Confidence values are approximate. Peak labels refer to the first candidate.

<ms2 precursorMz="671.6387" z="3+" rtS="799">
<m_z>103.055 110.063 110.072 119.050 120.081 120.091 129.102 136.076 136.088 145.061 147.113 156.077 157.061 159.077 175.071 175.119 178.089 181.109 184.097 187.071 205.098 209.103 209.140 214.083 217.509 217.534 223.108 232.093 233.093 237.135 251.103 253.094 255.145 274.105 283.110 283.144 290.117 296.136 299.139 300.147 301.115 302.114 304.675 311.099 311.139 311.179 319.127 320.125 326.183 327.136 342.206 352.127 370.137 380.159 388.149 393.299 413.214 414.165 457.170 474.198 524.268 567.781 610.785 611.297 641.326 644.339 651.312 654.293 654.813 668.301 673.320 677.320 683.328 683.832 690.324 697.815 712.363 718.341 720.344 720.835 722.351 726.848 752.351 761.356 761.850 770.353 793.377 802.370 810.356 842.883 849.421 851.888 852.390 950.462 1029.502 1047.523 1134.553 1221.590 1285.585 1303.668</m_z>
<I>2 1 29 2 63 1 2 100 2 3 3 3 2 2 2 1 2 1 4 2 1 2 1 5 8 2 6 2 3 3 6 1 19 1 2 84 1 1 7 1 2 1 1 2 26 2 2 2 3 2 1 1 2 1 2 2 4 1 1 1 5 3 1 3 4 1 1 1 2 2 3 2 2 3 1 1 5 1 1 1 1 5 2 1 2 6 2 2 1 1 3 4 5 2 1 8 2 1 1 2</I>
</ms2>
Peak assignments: y(2) +HV 255.145; y(3) +A 326.183; y(4) +S 413.214; y(5) +K[Succinyl] 641.326; y(6) +A 712.363; y(7) +H 849.421; y(8) +T 950.462; y(9) +P 1047.523; y(9)(2+) 524.268; y(10) +S 1134.553; y(10)(2+) 567.781; y(11) +S 1221.590; y(11)(2+) 611.297; y(12)(2+) +S 654.813; y(13)(2+) +G 683.328; y(15)(2+) +SS 770.353; y(16)(2+) +Y 851.888; b(2) +FY 311.139; b(3) +Y 474.198; y(2)-18 237.135; y(15)-18(2+) 761.356; y(15)-17(2+) 761.850; y(16)-18(2+) 842.883; a(2) 283.144; int(SG) 145.061; int(SS-18) 157.061; int(SA) 159.077; int(SS) 175.071; int(HA-28) 181.109; int(HA) 209.103; int(SSG-18) 214.083; int(YS-28) 223.108; int(SSG) 232.093; int(YS-18) 233.093; int(YS) 251.103; int(SAH) 296.136; int(YY-28) 299.139; int(SSGS) 319.127; int(YY) 327.136; int(YYS) 414.165; int(PTHAK[Succinyl]S) 722.351; Imm-H 110.072; Imm-F 120.081; Imm-Y 136.076; y(13)(2+) isotope 683.832; y(16)(2+) isotope 852.390
First choice: FYYSSGSSSPTHAK[Succinyl]SAHV
Reliability: almost certain
Mods: succinylation on K14 | Calculated monoisotopic mass: 2011.8912 Da | Matched intensity: 82% | Bonds covered: 14 of 17 | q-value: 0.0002 | Protein match: Claudin-11 (Cldn11, Q60771) | Residues: 190-207 | Species: Mus musculus | Precursor neutral mass: 2011.894 Da | Residues whose order the peaks leave open: F1-Y2, H17-V18

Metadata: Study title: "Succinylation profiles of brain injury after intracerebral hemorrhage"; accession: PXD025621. Organism of origin: Mus musculus. Sample details: strain: C57BL/6; material: brain tissue; treatment: sham (saline injection); time: 3 days after surgery; extract: succinyllysine-enriched peptides. Enzyme used for proteolysis: trypsin. Measured on Q Exactive HF (HCD).